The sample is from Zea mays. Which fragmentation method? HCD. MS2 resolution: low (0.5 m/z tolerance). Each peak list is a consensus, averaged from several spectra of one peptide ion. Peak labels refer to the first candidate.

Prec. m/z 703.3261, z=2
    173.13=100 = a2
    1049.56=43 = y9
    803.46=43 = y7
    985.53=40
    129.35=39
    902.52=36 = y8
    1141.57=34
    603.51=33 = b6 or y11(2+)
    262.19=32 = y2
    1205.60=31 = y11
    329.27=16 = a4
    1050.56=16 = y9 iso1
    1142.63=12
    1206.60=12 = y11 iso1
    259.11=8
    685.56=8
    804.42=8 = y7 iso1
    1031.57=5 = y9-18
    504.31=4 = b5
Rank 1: SIGVM[Oxidation]VMTHGDDK
How sure: high
Mods: oxidation on M5; Matched intensity: 73%; Bond coverage: 5 of 12; Order taken from the database: S1-I2, G3-V4, M7-D11, D12-K13